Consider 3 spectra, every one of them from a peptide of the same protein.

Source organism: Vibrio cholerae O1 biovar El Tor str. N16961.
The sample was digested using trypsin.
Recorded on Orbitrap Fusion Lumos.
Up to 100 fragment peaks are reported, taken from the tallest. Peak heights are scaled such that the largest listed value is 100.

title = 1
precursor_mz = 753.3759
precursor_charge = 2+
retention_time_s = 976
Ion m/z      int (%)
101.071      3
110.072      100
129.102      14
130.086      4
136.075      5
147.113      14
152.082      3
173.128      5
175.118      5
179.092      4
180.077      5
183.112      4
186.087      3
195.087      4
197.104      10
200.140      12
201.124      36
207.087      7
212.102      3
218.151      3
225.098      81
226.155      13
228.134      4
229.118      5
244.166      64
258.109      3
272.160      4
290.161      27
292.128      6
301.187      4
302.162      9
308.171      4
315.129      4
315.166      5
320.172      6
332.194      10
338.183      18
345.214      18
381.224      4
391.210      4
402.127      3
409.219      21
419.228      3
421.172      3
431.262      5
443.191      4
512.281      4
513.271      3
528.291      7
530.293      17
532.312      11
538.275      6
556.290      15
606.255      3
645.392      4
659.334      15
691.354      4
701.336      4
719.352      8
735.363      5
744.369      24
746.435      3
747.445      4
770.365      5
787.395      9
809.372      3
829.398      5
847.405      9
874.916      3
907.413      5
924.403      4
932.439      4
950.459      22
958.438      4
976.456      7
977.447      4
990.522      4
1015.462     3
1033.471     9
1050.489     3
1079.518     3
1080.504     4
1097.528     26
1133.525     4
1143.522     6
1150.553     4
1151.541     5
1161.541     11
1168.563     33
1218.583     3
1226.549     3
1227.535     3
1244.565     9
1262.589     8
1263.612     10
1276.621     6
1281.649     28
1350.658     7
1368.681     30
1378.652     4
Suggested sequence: HSLAFYQEGQTPK
Confidence in the match: 0.99
Other candidates: -
Peak labels: 101.071 -> immonium Q; 110.072 -> immonium H; 129.102 -> y1-H2O; 130.086 -> y1-NH3; 136.075 -> immonium Y; 147.113 -> y1; 173.128 -> int(SL-CO); 183.112 -> int(SL-H2O); 186.087 -> int(GQ); 197.104 -> a2; 201.124 -> int(SL); 207.087 -> b2-H2O; 225.098 -> b2; 226.155 -> y2-H2O; 244.166 -> y2; 258.109 -> int(QE); 272.160 -> int(SLA); 292.128 -> int(YQ); 315.129 -> int(QEG); 320.172 -> b3-H2O; 338.183 -> b3; 345.214 -> y3; 381.224 -> a4; 391.210 -> b4-H2O; 409.219 -> b4; 419.228 -> int(SLAF); 421.172 -> int(YQE); 443.191 -> int(QEGQ); 512.281 -> y5-H2O; 513.271 -> y5-NH3; 528.291 -> a5; 530.293 -> y5; 538.275 -> b5-H2O; 556.290 -> b5; 659.334 -> y6; 691.354 -> a6; 701.336 -> b6-H2O; 719.352 -> b6; 744.369 -> p-H2O 2+; 770.365 -> y7-NH3; 787.395 -> y7; 829.398 -> b7-H2O; 847.405 -> b7; 950.459 -> y8; 958.438 -> b8-H2O; 976.456 -> b8; 1015.462 -> b9-H2O; 1033.471 -> b9; 1079.518 -> y9-H2O; 1080.504 -> y9-NH3; 1097.528 -> y9; 1143.522 -> b10-H2O; 1150.553 -> y10-H2O; 1151.541 -> y10-NH3; 1161.541 -> b10; 1168.563 -> y10; 1244.565 -> b11-H2O; 1262.589 -> b11; 1281.649 -> y11; 1368.681 -> y12
Further peaks fit a co-eluting peptide: DIDGNDQTITVNAK (2+), giving 218.151 -> y2; 229.118 -> b2; 332.194 -> y3; 431.262 -> y4; 532.312 -> y5; 645.392 -> y6

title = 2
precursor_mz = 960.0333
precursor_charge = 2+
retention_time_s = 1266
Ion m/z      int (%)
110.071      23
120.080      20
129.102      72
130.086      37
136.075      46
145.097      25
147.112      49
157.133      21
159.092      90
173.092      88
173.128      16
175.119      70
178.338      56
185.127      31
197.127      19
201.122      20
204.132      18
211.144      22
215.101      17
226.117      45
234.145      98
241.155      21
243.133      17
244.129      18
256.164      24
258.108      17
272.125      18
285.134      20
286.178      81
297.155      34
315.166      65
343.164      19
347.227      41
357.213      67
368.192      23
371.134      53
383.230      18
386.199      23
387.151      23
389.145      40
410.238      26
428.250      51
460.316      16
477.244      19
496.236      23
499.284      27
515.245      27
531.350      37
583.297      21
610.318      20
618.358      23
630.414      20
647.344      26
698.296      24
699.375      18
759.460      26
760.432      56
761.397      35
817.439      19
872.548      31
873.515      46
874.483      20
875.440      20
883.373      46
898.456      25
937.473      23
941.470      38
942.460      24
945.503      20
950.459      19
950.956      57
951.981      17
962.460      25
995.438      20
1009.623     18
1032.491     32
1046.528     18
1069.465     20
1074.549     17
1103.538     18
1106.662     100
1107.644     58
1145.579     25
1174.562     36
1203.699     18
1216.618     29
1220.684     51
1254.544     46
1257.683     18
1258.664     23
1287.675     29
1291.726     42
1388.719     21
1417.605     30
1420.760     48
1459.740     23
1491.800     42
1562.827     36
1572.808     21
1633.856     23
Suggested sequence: TAIAAAEANPHLEVALISK
Confidence in the match: 0.99
Other candidates: -
Peak labels: 110.071 -> immonium H; 129.102 -> y1-H2O; 130.086 -> y1-NH3; 145.097 -> a2; 147.112 -> y1; 173.092 -> b2; 234.145 -> y2; 256.164 -> int(AIA); 272.125 -> int(AAE); 286.178 -> b3; 347.227 -> y3; 357.213 -> b4; 410.238 -> b5-H2O; 428.250 -> b5; 460.316 -> y4; 477.244 -> int(PHLE); 499.284 -> b6; 531.350 -> y5; 610.318 -> b7-H2O; 630.414 -> y6; 699.375 -> b8; 759.460 -> y7; 817.439 -> y16 2+; 872.548 -> y8; 1009.623 -> y9; 1106.662 -> y10; 1220.684 -> y11; 1291.726 -> y12; 1388.719 -> b14; 1420.760 -> y13; 1459.740 -> b15; 1491.800 -> y14; 1562.827 -> y15; 1572.808 -> b16

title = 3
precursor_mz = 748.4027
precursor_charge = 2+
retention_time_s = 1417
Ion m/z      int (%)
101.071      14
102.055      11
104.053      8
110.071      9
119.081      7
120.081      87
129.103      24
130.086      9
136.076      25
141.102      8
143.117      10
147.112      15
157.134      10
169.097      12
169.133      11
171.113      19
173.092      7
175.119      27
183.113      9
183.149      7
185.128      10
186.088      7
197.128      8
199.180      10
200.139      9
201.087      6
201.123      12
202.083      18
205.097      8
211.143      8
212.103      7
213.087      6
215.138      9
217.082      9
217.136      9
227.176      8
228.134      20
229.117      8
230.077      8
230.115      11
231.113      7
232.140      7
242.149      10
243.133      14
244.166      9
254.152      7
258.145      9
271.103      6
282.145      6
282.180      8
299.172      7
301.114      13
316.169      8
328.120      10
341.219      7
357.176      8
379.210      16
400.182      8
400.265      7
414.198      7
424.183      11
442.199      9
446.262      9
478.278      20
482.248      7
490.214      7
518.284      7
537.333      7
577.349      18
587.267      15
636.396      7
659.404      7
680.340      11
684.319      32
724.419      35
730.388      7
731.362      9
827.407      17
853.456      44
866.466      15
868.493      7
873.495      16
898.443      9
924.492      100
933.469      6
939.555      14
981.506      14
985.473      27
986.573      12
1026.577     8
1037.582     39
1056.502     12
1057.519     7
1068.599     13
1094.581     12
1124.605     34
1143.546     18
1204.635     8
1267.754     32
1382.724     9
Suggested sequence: LGSNSLAEFVVFGR
Confidence in the match: 0.90
Other candidates: -
Peak labels: 102.055 -> immonium E; 120.081 -> immonium F; 143.117 -> a2; 171.113 -> b2; 175.119 -> y1; 232.140 -> y2; 258.145 -> b3; 379.210 -> y3; 442.199 -> b5-NH3; 478.278 -> y4; 577.349 -> y5; 724.419 -> y6; 853.456 -> y7; 924.492 -> y8; 1037.582 -> y9; 1124.605 -> y10; 1382.724 -> y13

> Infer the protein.
Fumarate reductase flavoprotein subunit (VC_2656, Q9KNS5).

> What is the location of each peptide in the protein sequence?
TAIAAAEANPHLEVALISK (20-38), LGSNSLAEFVVFGR (392-405), HSLAFYQEGQTPK (551-563).

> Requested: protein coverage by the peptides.
46 of 602 residues; coverage 8%.